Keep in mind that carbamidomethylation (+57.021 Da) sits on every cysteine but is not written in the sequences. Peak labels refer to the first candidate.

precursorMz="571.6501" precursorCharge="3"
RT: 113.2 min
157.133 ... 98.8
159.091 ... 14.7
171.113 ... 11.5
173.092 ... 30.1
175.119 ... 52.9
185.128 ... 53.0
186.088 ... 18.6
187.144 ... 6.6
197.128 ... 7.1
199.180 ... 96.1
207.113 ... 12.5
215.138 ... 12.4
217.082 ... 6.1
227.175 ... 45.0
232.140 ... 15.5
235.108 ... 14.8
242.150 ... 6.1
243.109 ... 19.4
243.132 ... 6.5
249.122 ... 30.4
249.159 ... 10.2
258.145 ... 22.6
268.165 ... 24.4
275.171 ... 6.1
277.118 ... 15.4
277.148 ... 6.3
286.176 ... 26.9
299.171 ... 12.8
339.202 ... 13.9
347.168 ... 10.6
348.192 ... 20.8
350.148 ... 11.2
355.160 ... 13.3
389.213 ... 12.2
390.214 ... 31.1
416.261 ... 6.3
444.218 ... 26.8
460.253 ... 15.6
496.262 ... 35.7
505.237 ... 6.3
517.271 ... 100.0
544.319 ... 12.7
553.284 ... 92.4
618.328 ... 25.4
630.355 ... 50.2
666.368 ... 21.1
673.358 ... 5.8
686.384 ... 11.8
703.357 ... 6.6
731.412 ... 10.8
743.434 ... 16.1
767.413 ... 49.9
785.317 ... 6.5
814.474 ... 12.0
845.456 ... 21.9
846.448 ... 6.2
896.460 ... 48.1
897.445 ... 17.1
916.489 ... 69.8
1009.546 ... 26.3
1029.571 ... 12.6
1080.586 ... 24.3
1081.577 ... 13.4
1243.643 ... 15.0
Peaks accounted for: 175.12 [y1 +R]; 496.26 [y4 +PSH]; 553.28 [y5 +G]; 277.15 [y5^2]; 666.37 [y6 +L]; 767.41 [y7 +T]; 896.46 [y8 +E]; 1009.55 [y9 +L]; 1080.59 [y10 +A]; 1243.64 [y11 +Y]; 185.13 [b2 +AL]; 286.18 [b3 +T]; 268.17 [b3-H2O]; 339.20 [b4-H2O]; 686.38 [b7-H2O]; 1029.57 [b10-H2O]; 157.13 [a2]; 348.19 [ALY internal]
Leading candidate: ALTALYALETLGPSHR [0.99]
Elemental formula: C77H125N21O23
Calculated mass: 1711.9257 Da
Precursor error: +1.6 ppm
Cleavages seen: 11 of 15
Protein's organism: Ruegeria pomeroyi
Precursor neutral mass: 1711.928 Da
Order taken from the database: A1-L2, A4-L5, P13-H15
Looks chimeric with: FEFTDSGLALIGANQK (3+), giving 275.17 [y2]; 277.12 [b2]; 389.21 [y3]; 460.25 [y4]; 517.27 [y5]; 630.36 [y6]; 814.47 [y8]

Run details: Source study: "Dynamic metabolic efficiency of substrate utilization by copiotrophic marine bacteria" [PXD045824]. The study covers Alteromonas macleodii and Ruegeria pomeroyi DSS-3. Sample conditions: strain: DSS-3; material: cells; medium: acetate. Proteolytic enzyme: trypsin. Instrument of acquisition: Orbitrap Fusion.